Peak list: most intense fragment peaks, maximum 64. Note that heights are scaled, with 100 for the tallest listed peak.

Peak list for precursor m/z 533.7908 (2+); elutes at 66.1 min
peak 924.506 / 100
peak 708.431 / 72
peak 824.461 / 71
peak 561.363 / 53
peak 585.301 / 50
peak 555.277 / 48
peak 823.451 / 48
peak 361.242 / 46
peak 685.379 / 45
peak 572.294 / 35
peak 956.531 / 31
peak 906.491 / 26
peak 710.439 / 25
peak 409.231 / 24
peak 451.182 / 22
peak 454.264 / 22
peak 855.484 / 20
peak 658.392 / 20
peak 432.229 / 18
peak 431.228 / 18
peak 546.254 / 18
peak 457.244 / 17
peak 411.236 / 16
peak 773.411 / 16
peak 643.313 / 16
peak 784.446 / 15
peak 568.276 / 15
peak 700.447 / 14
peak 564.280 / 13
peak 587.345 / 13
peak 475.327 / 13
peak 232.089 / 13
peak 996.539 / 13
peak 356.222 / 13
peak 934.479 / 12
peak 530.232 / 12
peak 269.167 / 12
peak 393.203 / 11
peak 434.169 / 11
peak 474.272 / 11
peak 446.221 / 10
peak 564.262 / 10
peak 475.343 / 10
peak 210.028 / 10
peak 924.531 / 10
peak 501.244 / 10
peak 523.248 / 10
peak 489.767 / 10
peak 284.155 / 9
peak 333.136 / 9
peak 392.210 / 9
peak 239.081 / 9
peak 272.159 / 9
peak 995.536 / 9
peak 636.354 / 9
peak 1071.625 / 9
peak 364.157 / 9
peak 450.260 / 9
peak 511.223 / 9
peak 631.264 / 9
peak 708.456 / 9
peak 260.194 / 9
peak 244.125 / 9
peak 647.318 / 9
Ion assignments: b3 (244.125); y2 (260.194); y3 (361.242); int. TDFS (451.182); y9-17(2+) (489.767); y5 (561.363); y6 (708.431); y7 (823.451); y8-18 (906.491); y8 (924.506); y9 (995.536)
Interpretation: AATDFSLTLK - 99%
Chemical formula: C48H79N11O16
Calculated mass: 1065.5706 Da
Error: -3.4 ppm
Explained intensity: 31%
Cleavages seen: 7 of 9
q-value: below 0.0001
From protein: Universal stress protein A family protein C25B2.10 (SPBC25B2.10, O74782)
Location: 118-127
Taxon: Schizosaccharomyces pombe
Measured neutral mass: 1065.567 Da
Order taken from the database: S6-L7, L9-K10

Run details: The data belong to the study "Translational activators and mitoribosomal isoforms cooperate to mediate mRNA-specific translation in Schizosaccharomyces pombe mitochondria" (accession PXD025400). The biological source of the sample is Schizosaccharomyces pombe 927. Conditions of this sample: material: mitochondria; extract: anti-cMyc immunoprecipitate. Proteolysis was carried out with trypsin. Instrument: timsTOF Pro.